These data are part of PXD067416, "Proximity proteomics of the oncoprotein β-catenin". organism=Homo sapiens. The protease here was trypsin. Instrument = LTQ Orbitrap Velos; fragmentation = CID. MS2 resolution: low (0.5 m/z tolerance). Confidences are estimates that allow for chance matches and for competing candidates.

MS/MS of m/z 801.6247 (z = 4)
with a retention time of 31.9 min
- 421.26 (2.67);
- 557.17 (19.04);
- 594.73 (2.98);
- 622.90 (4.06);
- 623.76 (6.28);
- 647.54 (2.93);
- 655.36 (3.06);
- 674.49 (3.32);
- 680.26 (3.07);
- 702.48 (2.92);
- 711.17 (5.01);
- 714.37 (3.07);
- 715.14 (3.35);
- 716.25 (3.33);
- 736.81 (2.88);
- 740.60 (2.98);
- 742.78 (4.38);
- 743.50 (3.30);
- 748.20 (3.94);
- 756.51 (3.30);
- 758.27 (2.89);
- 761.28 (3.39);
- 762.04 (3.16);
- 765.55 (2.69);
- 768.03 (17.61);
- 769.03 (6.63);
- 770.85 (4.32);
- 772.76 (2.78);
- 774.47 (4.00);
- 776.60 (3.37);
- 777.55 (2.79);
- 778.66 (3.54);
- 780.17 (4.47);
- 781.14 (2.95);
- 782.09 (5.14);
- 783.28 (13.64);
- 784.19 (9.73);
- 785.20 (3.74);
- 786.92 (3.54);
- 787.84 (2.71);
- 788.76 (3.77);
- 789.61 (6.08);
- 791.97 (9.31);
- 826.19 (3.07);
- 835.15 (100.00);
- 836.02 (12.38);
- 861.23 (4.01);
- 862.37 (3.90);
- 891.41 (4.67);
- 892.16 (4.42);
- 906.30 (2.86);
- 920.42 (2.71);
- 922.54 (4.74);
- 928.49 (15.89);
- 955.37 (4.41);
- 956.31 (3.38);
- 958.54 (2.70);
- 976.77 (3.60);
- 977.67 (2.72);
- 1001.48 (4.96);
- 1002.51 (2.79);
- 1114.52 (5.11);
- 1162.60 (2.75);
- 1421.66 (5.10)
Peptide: AAMFPETLDEGMQIPSTQ(+0.98)FDAAHPTNVQR, tentative, 40% or AAMFPETLDEGMQIPSTQFDAAHPTNVQR via the M+1 peak, doubtful, 25% or AAMFPETLDEGMQIPSTQFDAAHPTN(+0.98)VQR, doubtful, 15% or AAMFPETLDEGMQIPSTQFDAAHPTNVQ(+0.98)R, doubtful, 10%
Species: Homo sapiens; Observed mass: 3202.470 Da
Identified fragments, taking the likeliest candidate:
b4 421.26
y6 714.37
b14^2 768.03
y14^2 786.92
y15^2 835.15
y8 922.54
y25^3 928.49
b9-H2O 958.54
y20^2 1114.52
b11 1162.60
b13 1421.66